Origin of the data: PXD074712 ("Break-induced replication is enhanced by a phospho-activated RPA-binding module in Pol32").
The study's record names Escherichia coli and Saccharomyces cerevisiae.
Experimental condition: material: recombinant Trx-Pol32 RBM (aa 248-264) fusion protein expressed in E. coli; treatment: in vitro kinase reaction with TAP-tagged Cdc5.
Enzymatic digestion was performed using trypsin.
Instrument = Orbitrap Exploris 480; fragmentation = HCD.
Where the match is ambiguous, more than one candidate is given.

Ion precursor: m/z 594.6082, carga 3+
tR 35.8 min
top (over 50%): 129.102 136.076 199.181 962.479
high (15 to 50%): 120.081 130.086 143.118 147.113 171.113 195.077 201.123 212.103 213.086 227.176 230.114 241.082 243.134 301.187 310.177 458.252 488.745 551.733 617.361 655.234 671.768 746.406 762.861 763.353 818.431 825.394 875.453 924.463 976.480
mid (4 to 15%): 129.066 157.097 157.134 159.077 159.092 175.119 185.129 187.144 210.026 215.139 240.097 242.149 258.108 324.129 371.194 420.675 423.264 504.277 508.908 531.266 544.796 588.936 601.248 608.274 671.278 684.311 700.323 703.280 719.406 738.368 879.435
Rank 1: QEPDNHHVSAEDLYK (99%)
Chemical formula: C76H112N22O28 | Backbone bonds with an ion: 8 of 14 | Residues whose order the peaks leave open: Q1-E2, P3-H6, A10-D12
Labelled peaks: 129.102 is y1-H2O, 130.086 is y1-NH3, 136.076 is immonium Y, 147.113 is y1, 230.114 is a2, 240.097 is b2-H2O, 241.082 is b2-NH3, 258.108 is b2, 310.177 is y2, 420.675 is b7-H2O++, 423.264 is y3, 508.908 is y13+++, 531.266 is y9++, 588.936 is precursor-NH3+++, 601.248 is int PDNHH, 671.278 is b12-H2O++, 671.768 is b12-NH3++, 703.280 is b6-H2O, 738.368 is y6, 762.861 is y13++, 825.394 is y7, 924.463 is y8